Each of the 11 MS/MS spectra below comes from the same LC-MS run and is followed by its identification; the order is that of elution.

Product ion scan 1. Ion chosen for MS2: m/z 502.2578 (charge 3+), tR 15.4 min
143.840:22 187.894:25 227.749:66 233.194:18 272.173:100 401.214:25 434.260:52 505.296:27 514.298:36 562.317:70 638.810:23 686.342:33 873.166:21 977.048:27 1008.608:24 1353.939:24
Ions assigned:
- 272.173: y2 +PR
- 401.214: y3 +E
- 514.298: y4 +I
- 686.342: y6 +GD
- 434.260: b1 +(tmtpro)-E
- 505.296: b2 +A
- 562.317: b3 +G
Peptide call: (tmtpro)-EAGEQGDIEPR (99%)
Precursor mass error: +1.7 ppm | Protein match: Ras GTPase-activating protein-binding protein 1 (G3BP1, Q13283)

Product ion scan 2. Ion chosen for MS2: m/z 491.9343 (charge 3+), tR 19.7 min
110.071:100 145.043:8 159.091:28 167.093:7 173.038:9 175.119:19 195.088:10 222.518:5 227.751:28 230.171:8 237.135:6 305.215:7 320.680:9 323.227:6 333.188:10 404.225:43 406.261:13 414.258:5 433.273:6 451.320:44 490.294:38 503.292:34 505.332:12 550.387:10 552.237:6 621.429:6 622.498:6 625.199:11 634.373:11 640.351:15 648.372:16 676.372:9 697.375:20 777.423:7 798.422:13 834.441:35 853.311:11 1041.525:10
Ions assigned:
- 175.119: y1 +R
- 333.188: y3 +GT
- 404.225: y4 +A
- 503.292: y5 +V
- 640.351: y6 +H
- 320.680: y6²⁺
- 697.375: y7 +G
- 798.422: y8 +T
- 1041.525: y10 +GW
- 433.273: b2 +(tmtpro)-GA
- 490.294: b3 +G
- 676.372: b4 +W
- 777.423: b5 +T
- 834.441: b6 +G
- 167.093: GH-CO internal
- 195.088: GH internal
- 237.135: HV internal
- 110.071: immonium H
- 159.091: immonium W
- 305.215: cleaved tag
Peptide call: (tmtpro)-GAGWTGHVAGTR (99%)
Precursor mass error: +0.1 ppm | Protein match: Nicotinate-nucleotide pyrophosphorylase [carboxylating] (QPRT, Q15274)

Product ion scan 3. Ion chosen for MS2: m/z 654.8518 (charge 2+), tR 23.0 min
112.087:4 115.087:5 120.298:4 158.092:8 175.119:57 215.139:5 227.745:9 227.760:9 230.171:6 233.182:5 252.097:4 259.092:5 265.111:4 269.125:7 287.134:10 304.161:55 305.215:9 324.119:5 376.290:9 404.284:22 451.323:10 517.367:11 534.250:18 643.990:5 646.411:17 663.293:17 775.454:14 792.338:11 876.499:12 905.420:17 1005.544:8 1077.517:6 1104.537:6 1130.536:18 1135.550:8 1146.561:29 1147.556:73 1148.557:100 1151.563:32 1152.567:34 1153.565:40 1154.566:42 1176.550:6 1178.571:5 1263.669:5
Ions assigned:
- 175.119: y1 +R
- 304.161: y2 +E
- 534.250: y4 +TE
- 663.293: y5 +E
- 792.338: y6 +E
- 905.420: y7 +I
- 404.284: b1 +(tmtpro)-V
- 517.367: b2 +I
- 646.411: b3 +E
- 775.454: b4 +E
- 876.499: b5 +T
- 1005.544: b6 +E
- 158.092: y1-NH3
- 287.134: y2-NH3
- 376.290: a1
- 112.087: immonium R-NH3
- 305.215: cleaved tag
Peptide call: (tmtpro)-VIEETEER (99%)
Precursor mass error: -0.2 ppm | Protein match: Epiplakin (EPPK1, P58107)

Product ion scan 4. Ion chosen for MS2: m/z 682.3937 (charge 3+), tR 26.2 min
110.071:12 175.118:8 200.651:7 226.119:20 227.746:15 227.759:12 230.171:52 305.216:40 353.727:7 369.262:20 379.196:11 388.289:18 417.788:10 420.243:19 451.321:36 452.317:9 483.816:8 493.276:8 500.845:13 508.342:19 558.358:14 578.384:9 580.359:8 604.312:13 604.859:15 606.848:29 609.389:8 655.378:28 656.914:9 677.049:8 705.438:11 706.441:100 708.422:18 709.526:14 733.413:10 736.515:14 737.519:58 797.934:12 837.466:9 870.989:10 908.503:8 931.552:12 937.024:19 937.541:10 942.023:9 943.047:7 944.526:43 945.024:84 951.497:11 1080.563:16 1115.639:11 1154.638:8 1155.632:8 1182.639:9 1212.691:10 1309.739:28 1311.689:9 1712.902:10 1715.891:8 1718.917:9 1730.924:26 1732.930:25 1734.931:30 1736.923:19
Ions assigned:
- 451.321: y1 +K(tmtpro)
- 580.359: y2 +E
- 708.422: y3 +Q
- 837.466: y4 +E
- 420.243: b1 +(tmtpro)-D
- 604.859: b5²⁺
- 733.413: b7²⁺ +EQ
- 797.934: b8²⁺ +E
- 305.216: cleaved tag
Peptide call: (tmtpro)-DK(tmtpro)LENEQEK(tmtpro) (90%)
Precursor mass error: -1.4 ppm | Protein match: PHD finger protein 14 (PHF14, O94880)

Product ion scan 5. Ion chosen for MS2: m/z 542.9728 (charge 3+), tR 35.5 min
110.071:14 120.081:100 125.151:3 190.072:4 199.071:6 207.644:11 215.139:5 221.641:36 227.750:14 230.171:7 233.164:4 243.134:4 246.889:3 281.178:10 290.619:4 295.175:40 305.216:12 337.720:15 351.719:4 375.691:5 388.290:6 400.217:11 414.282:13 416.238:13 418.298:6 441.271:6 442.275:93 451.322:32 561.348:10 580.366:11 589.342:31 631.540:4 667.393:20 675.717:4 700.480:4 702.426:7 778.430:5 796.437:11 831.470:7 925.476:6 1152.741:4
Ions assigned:
- 451.322: y1 +K(tmtpro)
- 580.366: y2 +E
- 667.393: y3 +S
- 796.437: y4 +E
- 925.476: y5 +E
- 442.275: b1 +(tmtpro)-H
- 221.641: b1²⁺
- 589.342: b2 +F
- 295.175: b2²⁺
- 702.426: b3 +L
- 351.719: b3²⁺
- 831.470: b4 +E
- 416.238: b4²⁺
- 778.430: y4-H2O
- 414.282: a1
- 561.348: a2
- 215.139: LE-CO internal
- 243.134: LE internal
- 110.071: immonium H
- 120.081: immonium F
- 305.216: cleaved tag
Peptide call: (tmtpro)-HFLEESEK(tmtpro) (99%)
Precursor mass error: +3.4 ppm | Protein match: Metalloendopeptidase OMA1, mitochondrial (OMA1, Q96E52)

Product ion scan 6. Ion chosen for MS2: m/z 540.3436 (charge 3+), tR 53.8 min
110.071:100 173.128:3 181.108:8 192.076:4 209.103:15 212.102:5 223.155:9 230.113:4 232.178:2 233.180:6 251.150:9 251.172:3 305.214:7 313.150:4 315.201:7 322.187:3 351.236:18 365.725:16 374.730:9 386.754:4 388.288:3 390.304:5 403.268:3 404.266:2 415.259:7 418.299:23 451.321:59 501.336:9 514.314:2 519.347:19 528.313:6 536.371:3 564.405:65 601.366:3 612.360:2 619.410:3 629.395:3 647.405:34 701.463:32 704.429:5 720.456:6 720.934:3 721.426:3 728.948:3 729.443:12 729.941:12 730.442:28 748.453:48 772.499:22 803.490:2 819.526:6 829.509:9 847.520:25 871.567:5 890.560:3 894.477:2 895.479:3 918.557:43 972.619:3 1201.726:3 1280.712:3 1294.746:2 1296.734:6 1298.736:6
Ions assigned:
- 451.321: y1 +K(tmtpro)
- 564.405: y2 +L
- 701.463: y3 +H
- 351.236: y3²⁺
- 772.499: y4 +A
- 386.754: y4²⁺
- 871.567: y5 +V
- 972.619: y6 +T
- 1201.726: y8 +TQ
- 601.366: y8²⁺
- 418.299: b1 +(tmtpro)-L
- 519.347: b2 +T
- 647.405: b3 +Q
- 748.453: b4 +T
- 847.520: b5 +V
- 918.557: b6 +A
- 528.313: b7²⁺ +H
- 501.336: b2-H2O
- 629.395: b3-H2O
- 730.442: b4-H2O
- 829.509: b5-H2O
- 390.304: a1
- 619.410: a3
- 720.456: a4
- 819.526: a5
- 890.560: a6
- 181.108: AH-CO internal
- 209.103: AH internal
- 212.102: TQ-H2O internal
- 223.155: HL-CO internal
- 230.113: TQ internal
- 251.150: HL internal
- 322.187: AHL internal
- 110.071: immonium H
- 305.214: cleaved tag
Peptide call: (tmtpro)-LTQTVAHLK(tmtpro) (99%)
Precursor mass error: +1.6 ppm | Protein match: Ubiquitin-like protein ISG15 (ISG15, P05161)

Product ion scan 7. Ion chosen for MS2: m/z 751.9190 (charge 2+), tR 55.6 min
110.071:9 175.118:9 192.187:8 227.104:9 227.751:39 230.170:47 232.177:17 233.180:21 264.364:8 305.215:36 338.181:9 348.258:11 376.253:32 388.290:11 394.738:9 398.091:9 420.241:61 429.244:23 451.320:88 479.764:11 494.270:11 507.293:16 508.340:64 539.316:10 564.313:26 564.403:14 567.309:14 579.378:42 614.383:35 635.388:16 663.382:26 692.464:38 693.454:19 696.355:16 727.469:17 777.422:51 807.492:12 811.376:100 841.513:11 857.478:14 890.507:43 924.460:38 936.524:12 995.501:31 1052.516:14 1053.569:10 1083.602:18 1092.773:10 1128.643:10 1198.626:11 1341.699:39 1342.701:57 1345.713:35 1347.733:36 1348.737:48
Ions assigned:
- 451.320: y1 +K(tmtpro)
- 508.340: y2 +G
- 579.378: y3 +A
- 692.464: y4 +L
- 807.492: y5 +D
- 936.524: y6 +E
- 1083.602: y7 +F
- 420.241: b1 +(tmtpro)-D
- 567.309: b2 +F
- 696.355: b3 +E
- 811.376: b4 +D
- 924.460: b5 +L
- 995.501: b6 +A
- 1052.516: b7 +G
- 539.316: a2
- 305.215: cleaved tag
Peptide call: (tmtpro)-DFEDLAGK(tmtpro) (99%)
Precursor mass error: -2.6 ppm | Protein match: tRNA (guanine(6)-N(2))-methyltransferase THUMP3 (THUMPD3, Q9BV44)

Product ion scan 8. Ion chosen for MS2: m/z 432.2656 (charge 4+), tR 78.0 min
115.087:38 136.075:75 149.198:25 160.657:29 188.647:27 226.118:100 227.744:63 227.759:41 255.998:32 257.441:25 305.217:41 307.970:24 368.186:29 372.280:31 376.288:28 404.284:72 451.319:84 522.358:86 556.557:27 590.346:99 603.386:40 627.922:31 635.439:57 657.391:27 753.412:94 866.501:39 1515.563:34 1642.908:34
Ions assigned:
- 451.319: y1 +K(tmtpro)
- 522.358: y2 +A
- 635.439: y3 +L
- 404.284: b1 +(tmtpro)-V
- 590.346: b3 +AD
- 753.412: b4 +Y
- 866.501: b5 +I
- 376.288: a1
- 226.118: PQ internal
- 136.075: immonium Y
- 305.217: cleaved tag
Peptide call: (tmtpro)-VADYIPQLAK(tmtpro) (99%)
Precursor mass error: +0.6 ppm | Protein match: Glutaminase kidney isoform, mitochondrial (GLS, O94925)

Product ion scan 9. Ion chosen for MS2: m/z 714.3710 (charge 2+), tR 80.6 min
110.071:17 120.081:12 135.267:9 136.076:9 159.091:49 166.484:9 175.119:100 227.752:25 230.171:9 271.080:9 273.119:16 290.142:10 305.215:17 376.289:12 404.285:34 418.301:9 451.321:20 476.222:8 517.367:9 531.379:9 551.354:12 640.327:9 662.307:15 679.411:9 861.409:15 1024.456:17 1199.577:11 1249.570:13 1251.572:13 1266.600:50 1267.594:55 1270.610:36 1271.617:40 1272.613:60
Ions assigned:
- 175.119: y1 +R
- 290.142: y2 +D
- 476.222: y3 +W
- 662.307: y4 +W
- 1024.456: y7 +FQS
- 404.285: b1 +(tmtpro)-V
- 551.354: b2 +F
- 679.411: b3 +Q
- 273.119: y2-NH3
- 376.289: a1
- 120.081: immonium F
- 159.091: immonium W
- 305.215: cleaved tag
Peptide call: (tmtpro)-VFQSWWDR (99%)
Precursor mass error: -3.1 ppm | Protein match: Bcl2-associated agonist of cell death (BAD, Q92934)

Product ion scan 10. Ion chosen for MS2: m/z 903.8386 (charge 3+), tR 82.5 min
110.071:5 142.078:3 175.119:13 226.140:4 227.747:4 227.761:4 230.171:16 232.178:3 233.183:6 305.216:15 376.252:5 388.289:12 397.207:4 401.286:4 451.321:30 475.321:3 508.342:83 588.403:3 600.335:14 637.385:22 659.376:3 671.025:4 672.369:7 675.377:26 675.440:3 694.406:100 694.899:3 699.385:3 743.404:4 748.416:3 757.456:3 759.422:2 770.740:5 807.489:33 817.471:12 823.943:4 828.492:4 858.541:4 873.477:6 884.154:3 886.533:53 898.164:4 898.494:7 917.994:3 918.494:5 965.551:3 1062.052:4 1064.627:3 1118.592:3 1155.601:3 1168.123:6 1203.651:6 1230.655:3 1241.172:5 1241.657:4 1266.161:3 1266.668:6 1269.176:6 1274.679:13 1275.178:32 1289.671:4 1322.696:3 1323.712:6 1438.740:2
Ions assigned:
- 175.119: y1 +R
- 401.286: y3 +LL
- 757.456: y7
- 828.492: y8 +A
- 965.551: y9 +H
- 1064.627: y10 +V
- 1322.696: y12 +EE
- 917.994: y16²⁺
- 376.252: b1 +(tmtpro)-A
- 475.321: b2 +V
- 588.403: b3 +L
- 675.440: b4 +S
- 694.406: b10²⁺
- 898.164: precursor-NH3³⁺
- 110.071: immonium H
- 305.216: cleaved tag
- 898.494: precursor-NH3³⁺+i
- 918.494: y16²⁺+i
Peptide call: (tmtpro)-AVLSAEQLRDEEVHAGLGELLR (99%)
Precursor mass error: +5.8 ppm | Protein match: Serpin H1 (SERPINH1, P50454)

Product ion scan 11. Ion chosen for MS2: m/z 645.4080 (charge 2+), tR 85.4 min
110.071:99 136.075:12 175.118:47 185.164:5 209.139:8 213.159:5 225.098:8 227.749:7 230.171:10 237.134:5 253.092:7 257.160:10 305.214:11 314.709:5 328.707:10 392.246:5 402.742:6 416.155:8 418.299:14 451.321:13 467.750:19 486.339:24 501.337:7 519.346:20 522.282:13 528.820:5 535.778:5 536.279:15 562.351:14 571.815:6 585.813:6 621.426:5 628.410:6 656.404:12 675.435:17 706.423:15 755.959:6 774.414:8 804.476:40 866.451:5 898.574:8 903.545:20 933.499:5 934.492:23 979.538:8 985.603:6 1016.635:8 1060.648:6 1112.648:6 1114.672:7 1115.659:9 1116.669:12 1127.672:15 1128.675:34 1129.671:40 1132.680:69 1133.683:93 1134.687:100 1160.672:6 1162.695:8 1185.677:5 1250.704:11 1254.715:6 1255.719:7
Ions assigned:
- 175.118: y1 +R
- 486.339: y4 +VLV
- 898.574: y8
- 392.246: b1 +(tmtpro)-S
- 562.351: b3 +GL
- 675.435: b4 +L
- 804.476: b5 +E
- 903.545: b6 +V
- 1016.635: b7 +L
- 257.160: y2-NH3
- 305.214: cleaved tag
Peptide call: (tmtpro)-SGLLEVLVR (99%)
Precursor mass error: -1.9 ppm | Protein match: Beta-1-syntrophin (SNTB1, Q13884)

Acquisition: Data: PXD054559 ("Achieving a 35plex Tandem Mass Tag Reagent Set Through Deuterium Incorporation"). Origin (species): Homo sapiens. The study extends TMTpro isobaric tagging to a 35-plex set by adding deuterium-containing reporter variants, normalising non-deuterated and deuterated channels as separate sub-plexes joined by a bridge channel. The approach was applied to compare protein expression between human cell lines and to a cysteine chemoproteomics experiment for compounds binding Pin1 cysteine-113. Recorded for this sample: material: cells. Proteins were subjected to digestion with trypsin. MS/MS fragmentation: HCD.